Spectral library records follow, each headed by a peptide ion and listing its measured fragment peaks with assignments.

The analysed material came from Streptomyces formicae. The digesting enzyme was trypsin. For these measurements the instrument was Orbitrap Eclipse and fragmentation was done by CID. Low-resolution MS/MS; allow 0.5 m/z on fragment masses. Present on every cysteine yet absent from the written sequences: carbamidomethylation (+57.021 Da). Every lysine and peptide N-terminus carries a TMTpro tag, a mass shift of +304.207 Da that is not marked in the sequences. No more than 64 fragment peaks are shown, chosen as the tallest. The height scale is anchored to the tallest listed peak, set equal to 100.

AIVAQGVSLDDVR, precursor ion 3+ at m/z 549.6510
{175.2, 3} <y(1)>
{200.1, 6}
{274.2, 8} <y(2)>
{294.7, 4}
{330.2, 21}
{330.6, 6}
{389.2, 9} <y(3)>
{394.3, 17}
{394.9, 3}
{402.2, 5} <y(7)²⁺>
{413.8, 2} <b(6)-H2O²⁺>
{414.3, 3}
{422.2, 3}
{422.8, 92} <b(6)²⁺>
{423.3, 22}
{430.8, 11} <y(8)²⁺>
{451.4, 3}
{458.4, 15}
{463.8, 4}
{472.3, 100} <b(7)²⁺>
{472.8, 30}
{485.7, 3}
{489.4, 7} <b(2)>
{494.8, 14} <y(9)²⁺>
{495.4, 4}
{504.3, 39} <y(4)>
{505.1, 8} <y(4) iso1>
{506.8, 17} <b(8)-H2O²⁺>
{507.4, 9}
{515.8, 45} <b(8)²⁺>
{516.4, 12}
{530.3, 10} <y(10)²⁺>
{530.8, 3}
{537.8, 2}
{538.2, 3}
{540.9, 4}
{543.7, 3}
{563.3, 23} <b(9)-H2O²⁺>
{563.9, 8}
{572.3, 3}
{588.4, 39} <b(3)>
{589.4, 8} <b(3) iso1>
{617.3, 34} <y(5)>
{618.4, 8} <y(5) iso1>
{637.3, 2}
{659.4, 15} <b(4)>
{660.4, 3} <b(4) iso1>
{678.3, 5}
{686.4, 4} <y(6)-H2O>
{687.3, 5}
{687.9, 2}
{704.4, 91} <y(6)>
{705.4, 25} <y(6) iso1>
{736.9, 9} <b(12)²⁺>
{737.4, 7}
{787.5, 12} <b(5)>
{788.4, 3} <b(5) iso1>
{803.5, 12} <y(7)>
{804.4, 7} <y(7) iso1>
{844.5, 12} <b(6)>
{845.5, 3} <b(6) iso1>
{860.4, 31} <y(8)>
{861.4, 10} <y(8) iso1>
{943.5, 3} <b(7)>
P(correct): 99%

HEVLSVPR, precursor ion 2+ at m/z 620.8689
{255.1, 10}
{272.1, 13} <y(2)>
{426.7, 14}
{442.2, 17} <b(1)>
{451.3, 39}
{452.3, 10}
{458.2, 10} <y(4)>
{552.3, 15}
{564.4, 10}
{567.1, 11}
{568.3, 22}
{571.5, 59} <y(5)>
{573.7, 10}
{576.4, 9}
{578.4, 11}
{579.7, 25}
{585.2, 13}
{585.6, 26}
{586.0, 38}
{586.8, 13}
{587.3, 27}
{588.3, 22}
{588.8, 39}
{589.4, 24}
{589.8, 9}
{590.3, 11}
{591.3, 10}
{594.5, 37}
{595.1, 14}
{598.8, 11}
{599.7, 13}
{603.0, 69}
{606.0, 13}
{609.3, 14}
{609.7, 10}
{611.9, 99} <precursor-H2O²⁺>
{612.4, 18}
{614.6, 10}
{636.8, 24}
{637.3, 11}
{638.8, 22}
{670.4, 43} <y(6) or b(3)>
{705.4, 24}
{783.5, 15} <b(4)>
{799.4, 24} <y(7)>
{850.4, 18}
{850.9, 12}
{851.4, 11}
{851.9, 13}
{852.4, 23}
{853.0, 17}
{917.5, 13}
{936.6, 11}
{951.6, 29} <b(6)-H2O>
{969.6, 21} <b(6)>
{1011.6, 21}
{1066.5, 12} <b(7)>
{1080.6, 73}
{1081.6, 29}
{1082.6, 47}
{1083.6, 100}
{1084.5, 53}
{1085.6, 74}
{1086.6, 64}
P(correct): 99%

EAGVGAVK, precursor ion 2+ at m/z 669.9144
{230.2, 10}
{432.0, 10}
{434.2, 38} <b(1)>
{451.3, 68} <y(1)>
{452.2, 13} <y(1) iso1>
{489.8, 17}
{505.3, 23} <b(2)>
{550.4, 19} <y(2)>
{562.3, 11} <b(3)>
{596.5, 11}
{612.6, 8}
{615.2, 9}
{619.4, 25}
{621.5, 26} <y(3)>
{622.0, 14}
{624.1, 9}
{628.2, 22}
{629.4, 9}
{631.3, 24}
{633.4, 17}
{634.6, 9}
{635.0, 34}
{635.5, 10}
{638.0, 10}
{643.6, 47}
{644.0, 12}
{645.2, 12}
{646.8, 9}
{648.4, 28}
{648.9, 28}
{651.8, 31}
{652.3, 26}
{658.2, 19}
{660.9, 64} <precursor-H2O²⁺>
{661.4, 73}
{678.4, 54} <y(4)>
{687.8, 13}
{695.3, 9}
{711.3, 10}
{718.4, 13} <b(5)>
{747.3, 10}
{777.4, 11} <y(5)>
{789.4, 27} <b(6)>
{816.9, 9}
{834.5, 33} <y(6)>
{888.5, 48} <b(7)>
{889.3, 9}
{905.6, 45} <y(7)>
{923.8, 9}
{924.3, 34}
{924.9, 12}
{925.4, 14}
{926.0, 51}
{926.5, 22}
{926.9, 54}
{927.5, 19}
{1109.6, 31}
{1178.6, 42}
{1179.7, 12}
{1180.6, 12}
{1181.7, 53}
{1182.7, 89}
{1183.7, 100}
{1184.7, 37}
P(correct): 99%

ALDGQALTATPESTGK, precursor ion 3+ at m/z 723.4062
{430.7, 11} <b(6)²⁺>
{451.4, 13} <y(1)>
{461.7, 35} <y(6)²⁺>
{462.2, 14}
{463.3, 5}
{487.3, 13} <b(7)²⁺>
{508.3, 53} <y(2)>
{509.3, 6} <y(2) iso1>
{512.3, 13} <y(7)²⁺>
{528.9, 15} <b(8)-H2O²⁺>
{537.7, 18} <b(8)²⁺>
{538.2, 7}
{538.7, 10}
{539.2, 5}
{564.3, 52} <b(9)-H2O²⁺>
{564.8, 25}
{573.4, 12} <b(9)²⁺>
{573.8, 6}
{589.3, 7}
{598.3, 5} <y(9)²⁺>
{609.4, 16} <y(3)>
{609.8, 5}
{614.8, 9} <b(10)-H2O²⁺>
{615.3, 5}
{623.9, 100} <b(10)²⁺>
{624.4, 26}
{654.3, 6}
{654.8, 5} <y(10)²⁺>
{660.4, 7}
{663.4, 6} <b(11)-H2O²⁺>
{673.8, 6}
{681.4, 5} <y(11)-H2O²⁺>
{688.6, 51}
{695.5, 21}
{696.4, 14}
{696.8, 9}
{697.2, 5}
{702.7, 5}
{703.1, 5}
{705.2, 12}
{705.7, 10}
{711.3, 34}
{711.7, 25}
{714.3, 5}
{812.8, 5}
{813.4, 5}
{821.9, 18} <b(14)-H2O²⁺>
{822.5, 11}
{825.5, 7} <y(5)>
{830.9, 5} <b(14)²⁺>
{850.4, 7}
{850.8, 6}
{860.4, 8} <b(6)>
{886.5, 5}
{922.5, 78} <y(6)>
{923.5, 22} <y(6) iso1>
{973.6, 14} <b(7)>
{974.5, 7} <b(7) iso1>
{1023.6, 15} <y(7)>
{1074.6, 12} <b(8)>
{1145.6, 11} <b(9)>
{1146.6, 5} <b(9) iso1>
{1246.7, 30} <b(10)>
{1247.6, 14} <b(10) iso1>
P(correct): 99%